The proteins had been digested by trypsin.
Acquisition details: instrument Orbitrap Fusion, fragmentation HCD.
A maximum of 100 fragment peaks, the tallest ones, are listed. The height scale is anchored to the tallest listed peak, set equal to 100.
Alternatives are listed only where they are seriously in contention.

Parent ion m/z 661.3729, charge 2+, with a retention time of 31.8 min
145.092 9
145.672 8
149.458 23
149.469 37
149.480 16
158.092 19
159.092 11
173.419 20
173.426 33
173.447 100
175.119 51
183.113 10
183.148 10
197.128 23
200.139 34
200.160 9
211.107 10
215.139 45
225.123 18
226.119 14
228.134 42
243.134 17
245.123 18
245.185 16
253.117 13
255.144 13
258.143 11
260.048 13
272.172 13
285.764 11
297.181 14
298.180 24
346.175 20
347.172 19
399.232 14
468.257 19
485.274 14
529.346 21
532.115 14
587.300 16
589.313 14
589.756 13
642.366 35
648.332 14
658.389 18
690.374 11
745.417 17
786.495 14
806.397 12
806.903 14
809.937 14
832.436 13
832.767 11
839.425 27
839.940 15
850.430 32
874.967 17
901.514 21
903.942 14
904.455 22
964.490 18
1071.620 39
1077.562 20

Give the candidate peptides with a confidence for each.
* INKEYTTLNIL (98%)

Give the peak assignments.
a2+ (200.139), b2-NH3+ (211.107), b2+ (228.134), y2+ (245.185), b4+ (485.274), b5+ (648.332), b7+ (850.430), b9+ (1077.562)

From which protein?
ATP-dependent DNA helicase PcrA (pcrA, Q18D66), residues 744 to 754.

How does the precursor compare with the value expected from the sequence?
By calculation the m/z is 661.3717, which means an error of +1.8 ppm.

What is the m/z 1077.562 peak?
m/z 1077.562 represents b9+, namely the first 9 residues (INKEYTTLN), charge 1+.